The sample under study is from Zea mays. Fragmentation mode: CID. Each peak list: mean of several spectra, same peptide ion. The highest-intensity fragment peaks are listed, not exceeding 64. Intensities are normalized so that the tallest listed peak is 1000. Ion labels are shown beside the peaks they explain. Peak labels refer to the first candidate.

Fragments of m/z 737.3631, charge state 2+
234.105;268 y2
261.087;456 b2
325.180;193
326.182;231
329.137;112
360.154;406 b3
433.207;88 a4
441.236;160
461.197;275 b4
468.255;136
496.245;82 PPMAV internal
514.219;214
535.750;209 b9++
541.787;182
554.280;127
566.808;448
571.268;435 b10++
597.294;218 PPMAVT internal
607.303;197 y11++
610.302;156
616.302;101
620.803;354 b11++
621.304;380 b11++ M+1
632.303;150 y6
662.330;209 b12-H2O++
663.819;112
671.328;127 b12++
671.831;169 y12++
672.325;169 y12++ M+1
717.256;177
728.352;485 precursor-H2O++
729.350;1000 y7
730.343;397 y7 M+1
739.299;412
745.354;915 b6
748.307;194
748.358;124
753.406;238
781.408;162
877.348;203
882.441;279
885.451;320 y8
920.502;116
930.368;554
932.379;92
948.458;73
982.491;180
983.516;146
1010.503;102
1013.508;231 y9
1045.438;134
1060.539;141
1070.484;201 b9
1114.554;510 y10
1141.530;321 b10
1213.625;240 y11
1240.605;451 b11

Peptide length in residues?
The peptide has 13 residues.

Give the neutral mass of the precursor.
With 1.00728 as the proton mass, (m/z − 1.00728) × 2 = 1472.712 Da.

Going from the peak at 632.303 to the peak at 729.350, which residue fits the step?
Observed difference: 97.047. Matching residue: proline (P). Residue mass: 97.053.

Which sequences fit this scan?
MEVTQRPPMAVTN
P(correct): 99%

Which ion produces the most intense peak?
m/z 729.350 corresponds to y7, i.e. the last 7 residues (PPMAVTN), charge 1+.

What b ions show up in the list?
b2, b3, b4, b6, b9, b10, b11 and b12.